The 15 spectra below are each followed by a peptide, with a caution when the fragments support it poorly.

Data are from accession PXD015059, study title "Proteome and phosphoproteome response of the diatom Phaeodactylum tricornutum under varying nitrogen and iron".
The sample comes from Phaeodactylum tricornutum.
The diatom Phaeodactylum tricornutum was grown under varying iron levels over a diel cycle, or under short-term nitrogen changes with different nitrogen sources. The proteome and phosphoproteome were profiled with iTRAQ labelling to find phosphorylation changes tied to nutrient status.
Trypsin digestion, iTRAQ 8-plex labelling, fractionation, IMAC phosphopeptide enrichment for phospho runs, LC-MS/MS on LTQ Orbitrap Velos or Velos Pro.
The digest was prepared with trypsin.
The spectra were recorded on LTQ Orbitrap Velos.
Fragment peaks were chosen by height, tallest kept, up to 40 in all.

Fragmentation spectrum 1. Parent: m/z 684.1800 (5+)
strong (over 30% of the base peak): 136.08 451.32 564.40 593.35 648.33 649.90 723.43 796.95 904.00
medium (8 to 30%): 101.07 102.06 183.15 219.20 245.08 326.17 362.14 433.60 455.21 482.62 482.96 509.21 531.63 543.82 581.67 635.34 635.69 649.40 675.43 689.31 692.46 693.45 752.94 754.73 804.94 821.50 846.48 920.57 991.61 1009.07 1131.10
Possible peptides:
- [+304.2054]-K[+304.2054]GYEVLFM[+15.9949]VDPIDEYAVQ[+0.9840]QLK[+304.2054] selected as M+2 (favoured, 70%)
- [+304.2054]-K[+304.2054]GYEVLFM[+15.9949]VDPIDEYAVQQ[+0.9840]LK[+304.2054] selected as M+2 (outside chance, 20%)
Marked peaks (best match): y1 451.32 | y2 564.40 | y3 692.46 | y4 821.50 | y5 920.57 | y6 991.61 | y11²⁺ 804.94 | b4²⁺ 543.82 | b5²⁺ 593.35 | b6²⁺ 649.90 | b7²⁺ 723.43 | b8²⁺ 796.95 | b9²⁺ 846.48 | b10²⁺ 904.00 | b12²⁺ 1009.07 | b14²⁺ 1131.10 | y3-NH3 675.43 | int(DE) 245.08 | int(DPI) 326.17 | int(M[+15.9949]VD) 362.14 | int(PIDE) 455.21 | int(FM[+15.9949]VD) 509.21 | int(PIDEYA) 689.31 | immonium Q 101.07 | immonium E 102.06 | immonium Y 136.08

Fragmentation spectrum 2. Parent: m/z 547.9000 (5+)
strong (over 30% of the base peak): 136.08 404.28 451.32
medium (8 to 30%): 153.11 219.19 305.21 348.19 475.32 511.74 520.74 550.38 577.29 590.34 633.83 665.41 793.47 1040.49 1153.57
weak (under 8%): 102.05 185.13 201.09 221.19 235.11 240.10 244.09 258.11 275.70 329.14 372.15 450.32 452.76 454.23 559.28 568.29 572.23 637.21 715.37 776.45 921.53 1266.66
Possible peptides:
- [+304.2054]-VADSTM[+15.9949]DLLYALAEQQDVK[+304.2054] selected as M+1 (secure, 99%)
Marked peaks: y1 451.32 | y2 550.38 | y2²⁺ 275.70 | y3 665.41 | y4 793.47 | y5 921.53 | b1 404.28 | b2 475.32 | b3 590.34 | b7 1040.49 | b8 1153.57 | b9 1266.66 | y4-NH3 776.45 | y5-NH3²⁺ 452.76 | int(AL) 185.13 | int(AE) 201.09 | int(YA) 235.11 | int(EQ-H2O) 240.10 | int(QD) 244.09 | int(EQ) 258.11 | int(AEQ) 329.14 | int(LYA) 348.19 | immonium E 102.05 | immonium Y 136.08 | cleaved tag 305.21

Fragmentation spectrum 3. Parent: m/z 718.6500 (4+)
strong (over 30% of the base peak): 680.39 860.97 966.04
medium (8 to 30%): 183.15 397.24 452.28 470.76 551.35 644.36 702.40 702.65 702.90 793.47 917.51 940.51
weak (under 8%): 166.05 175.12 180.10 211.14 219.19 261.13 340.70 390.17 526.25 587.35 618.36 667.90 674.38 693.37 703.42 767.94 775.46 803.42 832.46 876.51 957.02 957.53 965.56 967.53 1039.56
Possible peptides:
- [+304.2054]-FVEIM[+15.9949]PLGEEAVK[+304.2054]ESGLLER selected as M+1 (secure, 99%)
Marked peaks: y1 175.12 | y5 587.35 | y6 674.38 | y7 803.42 | y8²⁺ 618.36 | y9²⁺ 667.90 | y10²⁺ 703.42 | y11²⁺ 767.94 | y12²⁺ 832.46 | y13²⁺ 860.97 | y14²⁺ 917.51 | y15²⁺ 966.04 | y15³⁺ 644.36 | y16²⁺ 1039.56 | y16³⁺ 693.37 | b1 452.28 | b2 551.35 | b3 680.39 | b4 793.47 | b5 940.51 | b4-H2O 775.46 | b5-CH4SO 876.51 | prec-CH4SO⁴⁺ 702.40 | int(PL-CO) 183.15 | int(PL) 211.14 | int(IM[+15.9949]) 261.13 | int(EIM[+15.9949]) 390.17 | int(PLGEE) 526.25 | prec-CH4SO⁴⁺ isotope 702.65 | prec-CH4SO⁴⁺ 2nd isotope 702.90

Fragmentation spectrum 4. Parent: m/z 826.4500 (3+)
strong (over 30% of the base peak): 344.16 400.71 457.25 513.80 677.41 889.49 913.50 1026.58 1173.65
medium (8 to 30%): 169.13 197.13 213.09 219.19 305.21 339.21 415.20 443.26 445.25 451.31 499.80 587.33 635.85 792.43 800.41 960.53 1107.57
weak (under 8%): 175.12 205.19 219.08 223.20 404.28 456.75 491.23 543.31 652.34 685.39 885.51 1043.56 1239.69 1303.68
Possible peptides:
- [+304.2054]-THQELIFPVM[+15.9949]APDPEK[+304.2054] selected as M+1 (secure, 99%)
Marked peaks: y1 451.31 | y3 677.41 | y3²⁺ 339.21 | y4 792.43 | y5 889.49 | y5²⁺ 445.25 | y6 960.53 | y7 1107.57 | y9 1303.68 | y9²⁺ 652.34 | b2 543.31 | b4 800.41 | b4²⁺ 400.71 | b5 913.50 | b5²⁺ 457.25 | b6 1026.58 | b6²⁺ 513.80 | b7 1173.65 | b7²⁺ 587.33 | b8²⁺ 635.85 | b9²⁺ 685.39 | y7-CH4SO 1043.56 | y9-CH4SO 1239.69 | a5 885.51 | int(PV-CO) 169.13 | int(PV) 197.13 | int(PD) 213.09 | int(M[+15.9949]A) 219.08 | int(PVM[+15.9949]) 344.16 | int(PVM[+15.9949]A) 415.20 | int(FPVM[+15.9949]) 491.23 | cleaved tag 305.21

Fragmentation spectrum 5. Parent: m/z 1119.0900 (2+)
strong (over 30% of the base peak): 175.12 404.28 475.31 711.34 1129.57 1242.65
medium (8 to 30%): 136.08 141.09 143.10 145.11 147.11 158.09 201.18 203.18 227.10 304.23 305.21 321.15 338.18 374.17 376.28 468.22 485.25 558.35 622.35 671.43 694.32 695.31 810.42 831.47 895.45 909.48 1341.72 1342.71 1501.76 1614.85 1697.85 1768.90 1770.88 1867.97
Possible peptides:
- [+304.2054]-VAM[+15.9949]LC[+57.0215]VIGYVVPEFYR selected as M+1 (secure, 99%)
Marked peaks: y1 175.12 | y2 338.18 | y3 485.25 | y5 711.34 | y6 810.42 | y7 909.48 | y9 1129.57 | y10 1242.65 | y11 1341.72 | y12 1501.76 | y13 1614.85 | b1 404.28 | b2 475.31 | b3 622.35 | b5 895.45 | y1-NH3 158.09 | y2-NH3 321.15 | y3-NH3 468.22 | y5-NH3 694.32 | y15-CH4SO 1768.90 | b3-CH4SO 558.35 | b5-CH4SO 831.47 | a1 376.28 | int(PE) 227.10 | int(PEF) 374.17 | immonium Y 136.08

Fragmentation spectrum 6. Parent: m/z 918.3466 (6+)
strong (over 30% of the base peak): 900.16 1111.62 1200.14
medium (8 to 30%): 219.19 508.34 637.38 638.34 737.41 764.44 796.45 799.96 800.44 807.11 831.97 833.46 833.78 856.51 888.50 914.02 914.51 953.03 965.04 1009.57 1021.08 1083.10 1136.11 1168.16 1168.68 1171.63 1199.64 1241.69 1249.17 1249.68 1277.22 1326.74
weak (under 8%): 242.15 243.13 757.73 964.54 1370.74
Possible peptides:
- [+304.2054]-FADVPGGFK[+304.2054]ALDTIN[+0.9840]DAGVLQIVAFIGFLELAFM[+15.9949]K[+304.2054]EVEGK[+304.2054] selected as M+1 (favoured, 70%)
- [+304.2054]-FADVPGGFK[+304.2054]ALDTINDAGVLQIVAFIGFLELAFM[+15.9949]K[+304.2054]EVEGK[+304.2054] selected as M+2 (outside chance, 15%)
The extra dalton could be deamidation or an isotope peak.
Marked peaks (best match): y2 508.34 | y3 637.38 | y8²⁺ 796.45 | y9²⁺ 831.97 | y10²⁺ 888.50 | y11²⁺ 953.03 | y12²⁺ 1009.57 | y13²⁺ 1083.10 | y14²⁺ 1111.62 | y15²⁺ 1168.16 | y16²⁺ 1241.69 | y17²⁺ 1277.22 | y18²⁺ 1326.74 | b3 638.34 | b4 737.41 | b9²⁺ 764.44 | b10²⁺ 799.96 | b11²⁺ 856.51 | b12²⁺ 914.02 | b13²⁺ 964.54 | b14²⁺ 1021.08 | b16²⁺ 1136.11 | b17²⁺ 1171.63 | b18²⁺ 1200.14 | b19²⁺ 1249.68 | int(LQ) 242.15 | int(LE) 243.13 | b13²⁺ isotope 965.04

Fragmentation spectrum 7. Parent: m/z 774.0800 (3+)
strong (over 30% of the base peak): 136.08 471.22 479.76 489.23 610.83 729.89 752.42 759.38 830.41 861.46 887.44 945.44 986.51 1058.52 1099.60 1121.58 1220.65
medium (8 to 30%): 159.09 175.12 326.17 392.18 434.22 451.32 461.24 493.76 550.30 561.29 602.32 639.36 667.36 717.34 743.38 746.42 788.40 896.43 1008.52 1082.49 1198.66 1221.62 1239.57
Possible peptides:
- [+304.2054]-AGEAIDPYVIVTM[+15.9949]HDVLR selected as M+1 (probable, 90%)
Marked peaks: y1 175.12 | y5 639.36 | y7 887.44 | y8 986.51 | y8²⁺ 493.76 | y9 1099.60 | y9²⁺ 550.30 | y10 1198.66 | y12²⁺ 729.89 | b6 861.46 | b8 1121.58 | b9 1220.65 | prec-CH4SO³⁺ 752.42 | int(IDP) 326.17 | int(IVTM[+15.9949]) 461.24 | int(IDPY) 489.23 | immonium Y 136.08

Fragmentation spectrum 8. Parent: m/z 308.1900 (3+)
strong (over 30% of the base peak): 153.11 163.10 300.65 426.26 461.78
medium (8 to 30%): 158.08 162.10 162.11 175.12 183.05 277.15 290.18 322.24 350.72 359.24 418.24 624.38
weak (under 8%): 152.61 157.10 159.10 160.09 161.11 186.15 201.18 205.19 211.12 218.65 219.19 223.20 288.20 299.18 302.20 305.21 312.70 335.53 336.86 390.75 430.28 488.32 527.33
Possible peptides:
- AARPPAALR (probable, 90%)
Marked peaks: y1 175.12 | y2 288.20 | y3 359.24 | y4 430.28 | y5 527.33 | y6 624.38 | y6²⁺ 312.70 | y7²⁺ 390.75 | y8²⁺ 426.26 | b3 299.18 | prec²⁺ 461.78

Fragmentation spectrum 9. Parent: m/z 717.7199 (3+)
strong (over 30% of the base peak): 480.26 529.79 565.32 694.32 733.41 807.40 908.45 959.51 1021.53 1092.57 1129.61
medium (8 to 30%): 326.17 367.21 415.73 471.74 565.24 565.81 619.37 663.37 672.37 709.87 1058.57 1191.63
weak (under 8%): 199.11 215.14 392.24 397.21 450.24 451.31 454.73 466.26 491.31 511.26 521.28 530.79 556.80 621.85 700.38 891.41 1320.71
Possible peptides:
- [+304.2054]-SVQNPEVAITLEDFQR selected as M+1 (secure, 99%)
Marked peaks: y3 450.24 | y5 694.32 | y6 807.40 | y7 908.45 | y7²⁺ 454.73 | y8 1021.53 | y8²⁺ 511.26 | y9 1092.57 | y10 1191.63 | b1 392.24 | b2 491.31 | b3 619.37 | b4 733.41 | b6 959.51 | b7 1058.57 | b8 1129.61 | y7-NH3 891.41 | int(IT) 215.14 | int(PEV) 326.17

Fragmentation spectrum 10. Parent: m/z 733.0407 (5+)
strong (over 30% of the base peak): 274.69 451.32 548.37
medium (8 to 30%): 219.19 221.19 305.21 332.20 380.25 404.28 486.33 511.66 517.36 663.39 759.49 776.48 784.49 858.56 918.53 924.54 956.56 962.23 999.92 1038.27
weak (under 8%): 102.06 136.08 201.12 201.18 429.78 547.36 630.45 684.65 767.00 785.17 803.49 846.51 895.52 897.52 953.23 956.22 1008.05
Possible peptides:
- [+304.2054]-VLLEVLEK[+304.2054]LDGTK[+304.2054]GEM[+15.9949]SIIDPK[+304.2054] selected as M+1 (secure, 99%)
Marked peaks: y1 451.32 | y2 548.37 | y2²⁺ 274.69 | y3 663.39 | y3²⁺ 332.20 | y4 776.48 | y13²⁺ 1008.05 | b1 404.28 | b2 517.36 | b3 630.45 | b4 759.49 | b5 858.56 | b8²⁺ 767.00 | b13³⁺ 784.49 | b14³⁺ 803.49 | b15³⁺ 846.51 | b16³⁺ 895.52 | b17³⁺ 924.54 | b18³⁺ 962.23 | b19³⁺ 999.92 | b20³⁺ 1038.27 | int(SI) 201.12 | immonium E 102.06 | cleaved tag 305.21

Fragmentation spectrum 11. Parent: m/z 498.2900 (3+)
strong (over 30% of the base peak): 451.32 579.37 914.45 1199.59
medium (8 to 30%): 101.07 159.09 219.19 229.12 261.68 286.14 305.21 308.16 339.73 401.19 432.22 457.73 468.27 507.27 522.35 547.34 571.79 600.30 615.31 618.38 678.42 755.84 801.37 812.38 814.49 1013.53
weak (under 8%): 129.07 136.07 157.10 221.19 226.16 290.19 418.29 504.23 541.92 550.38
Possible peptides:
- [+304.2054]-LEAPVVFAEGR selected as M+1 (favoured, 70%)
Marked peaks: y4 432.22 | b1 418.29 | b2 547.34 | b3 618.38 | b5 814.49

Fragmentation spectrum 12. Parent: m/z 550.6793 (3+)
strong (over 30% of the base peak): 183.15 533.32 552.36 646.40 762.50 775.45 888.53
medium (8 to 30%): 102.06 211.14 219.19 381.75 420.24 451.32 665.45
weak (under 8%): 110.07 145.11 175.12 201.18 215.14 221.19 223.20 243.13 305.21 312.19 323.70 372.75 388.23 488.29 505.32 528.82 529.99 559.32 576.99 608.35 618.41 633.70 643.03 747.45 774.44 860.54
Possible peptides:
- [+304.2054]-N[+0.9840]LIELPITK[+304.2054] (secure, 99%)
Marked peaks: y1 451.32 | y2 552.36 | y3 665.45 | y4 762.50 | y4²⁺ 381.75 | b1 420.24 | b2 533.32 | b3 646.40 | b4 775.45 | b5 888.53 | y4-H2O²⁺ 372.75 | a2 505.32 | a3 618.41 | a4 747.45 | a5 860.54 | int(LP-CO) 183.15 | int(LP) 211.14 | int(IT) 215.14 | int(IE) 243.13 | immonium E 102.06 | cleaved tag 305.21

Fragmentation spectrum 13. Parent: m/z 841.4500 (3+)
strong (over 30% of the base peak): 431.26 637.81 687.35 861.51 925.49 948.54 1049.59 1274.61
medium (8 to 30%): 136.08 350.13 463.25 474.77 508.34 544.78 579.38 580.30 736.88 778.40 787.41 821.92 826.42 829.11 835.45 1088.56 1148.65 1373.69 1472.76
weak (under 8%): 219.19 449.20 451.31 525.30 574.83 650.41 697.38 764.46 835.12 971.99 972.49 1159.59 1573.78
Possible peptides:
- [+304.2054]-TGYAEVYADVVTSPNAAGK[+304.2054] selected as M+1 (secure, 99%)
Marked peaks: y1 451.31 | y2 508.34 | y3 579.38 | y4 650.41 | y5 764.46 | y6 861.51 | y6²⁺ 431.26 | y7 948.54 | y7²⁺ 474.77 | y8 1049.59 | y8²⁺ 525.30 | y9 1148.65 | y9²⁺ 574.83 | b4 697.38 | b5 826.42 | b6 925.49 | b7 1088.56 | b8 1159.59 | b9 1274.61 | b10 1373.69 | b11 1472.76 | prec-H2O³⁺ 835.12 | int(YAD) 350.13 | int(VYAD) 449.20 | immonium Y 136.08 | prec-H2O³⁺ isotope 835.45

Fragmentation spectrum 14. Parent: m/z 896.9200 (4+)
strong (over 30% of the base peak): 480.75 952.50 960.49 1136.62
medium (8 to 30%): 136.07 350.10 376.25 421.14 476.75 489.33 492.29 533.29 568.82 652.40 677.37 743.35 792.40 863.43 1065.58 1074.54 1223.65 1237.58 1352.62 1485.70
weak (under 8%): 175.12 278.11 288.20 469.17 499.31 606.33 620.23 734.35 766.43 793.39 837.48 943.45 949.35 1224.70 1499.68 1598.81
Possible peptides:
- [+304.2054]-ALYNADLASM[+15.9949]DIEGGGDAFDYNPADANGFIR selected as M+1 (secure, 99%)
Marked peaks: y1 175.12 | y2 288.20 | y4 492.29 | y5 606.33 | y6 677.37 | y7 792.40 | y8 863.43 | y9 960.49 | y9²⁺ 480.75 | y10 1074.54 | y11 1237.58 | y12 1352.62 | y13 1499.68 | b1 376.25 | b2 489.33 | b3 652.40 | b4 766.43 | b5 837.48 | b6 952.50 | b7 1065.58 | b8 1136.62 | b9 1223.65 | b11 1485.70 | b12 1598.81 | y9-NH3 943.45 | int(YN) 278.11 | int(SM[+15.9949]D) 350.10 | immonium Y 136.07

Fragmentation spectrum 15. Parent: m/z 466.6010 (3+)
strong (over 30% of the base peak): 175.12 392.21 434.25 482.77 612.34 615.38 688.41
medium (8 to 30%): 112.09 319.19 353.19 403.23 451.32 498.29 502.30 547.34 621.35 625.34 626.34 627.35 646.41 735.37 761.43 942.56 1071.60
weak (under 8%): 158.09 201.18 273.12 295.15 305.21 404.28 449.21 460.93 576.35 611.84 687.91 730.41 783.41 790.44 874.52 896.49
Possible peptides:
- [+304.2054]-EIVDLVLDR with a sodium ion in place of a proton (+21.982 Da); the site is not settled (probable, 90%)
Marked peaks: y1 175.12 | y3 403.23 | y4 502.30 | y5 615.38 | y8²⁺ 482.77 | b1 434.25 | b2 547.34 | b3 646.41 | b4 783.41 | b5 896.49 | y1-NH3 158.09 | y2-NH3 273.12 | y6-NH3 735.37 | prec-NH3³⁺ 460.93 | immonium R-NH3 112.09 | cleaved tag 305.21